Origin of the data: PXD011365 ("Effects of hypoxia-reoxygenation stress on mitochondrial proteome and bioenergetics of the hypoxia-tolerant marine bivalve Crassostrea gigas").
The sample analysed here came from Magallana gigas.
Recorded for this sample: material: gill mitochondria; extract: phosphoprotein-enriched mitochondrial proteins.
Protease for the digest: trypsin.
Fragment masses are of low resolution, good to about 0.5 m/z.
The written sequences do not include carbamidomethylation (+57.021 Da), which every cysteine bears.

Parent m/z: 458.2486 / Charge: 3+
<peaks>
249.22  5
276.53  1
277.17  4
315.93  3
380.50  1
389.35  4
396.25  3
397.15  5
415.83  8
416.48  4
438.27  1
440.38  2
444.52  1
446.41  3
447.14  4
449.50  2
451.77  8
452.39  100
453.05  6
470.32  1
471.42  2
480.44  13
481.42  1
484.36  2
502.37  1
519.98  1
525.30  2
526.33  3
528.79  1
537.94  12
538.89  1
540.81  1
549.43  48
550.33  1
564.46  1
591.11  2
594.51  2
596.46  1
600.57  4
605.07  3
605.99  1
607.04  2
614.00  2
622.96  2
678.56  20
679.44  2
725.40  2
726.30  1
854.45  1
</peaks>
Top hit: QGLDEAEKILEK
Confidence: 99%
Theoretical neutral mass: 1371.7246 Da
Precursor error: -0.4 ppm
Share of listed intensity explained: 64%
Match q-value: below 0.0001
Protein: Alpha-actinin, sarcomeric (CGI_10003110, K1RH58)
Location: 484-495
Precursor neutral mass: 1371.724 Da
Identified fragments: 452.39: parent-H2O+++; 549.43: b10++; 480.44: y8++; 537.94: y9++; 397.15: b4-NH3; 389.35: y3; 396.25: b4-H2O; 315.93: y5++; 525.30: b5-H2O; 622.96: y11++; 725.40: b7-H2O; 726.30: b7-H2O M+1